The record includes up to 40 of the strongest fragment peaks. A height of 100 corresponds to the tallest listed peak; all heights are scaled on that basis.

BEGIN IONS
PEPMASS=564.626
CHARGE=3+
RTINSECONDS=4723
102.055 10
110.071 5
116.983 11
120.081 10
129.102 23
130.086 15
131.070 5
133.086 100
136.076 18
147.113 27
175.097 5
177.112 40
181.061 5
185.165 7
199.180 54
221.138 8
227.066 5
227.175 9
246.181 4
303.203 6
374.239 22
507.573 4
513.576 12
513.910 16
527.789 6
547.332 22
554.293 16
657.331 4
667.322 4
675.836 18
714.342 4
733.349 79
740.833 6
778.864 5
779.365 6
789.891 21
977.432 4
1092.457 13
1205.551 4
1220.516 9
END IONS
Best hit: LIDQDARDLYDAGVK
Assignment confidence: 99%
Modified residues: none; Elemental formula: C73H118N20O26; Calculated mass: 1690.8526 Da; Residues the ladder does not order: Q4-D5, A6-D11
Peak identities: 129.102 [y1-H2O], 130.086 [y1-NH3], 136.076 [imm(Y)], 147.113 [y1], 199.180 [a2], 227.175 [b2], 246.181 [y2], 303.203 [y3], 374.239 [y4], 554.293 [y10++], 667.322 [y12-NH3++], 675.836 [y12++], 733.349 [y13++], 789.891 [y14++]

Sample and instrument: This one is from Homo sapiens. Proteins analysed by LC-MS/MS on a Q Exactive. Sample conditions: method: Q Exactive, LC-MS/MS. Peptide fragmentation: HCD.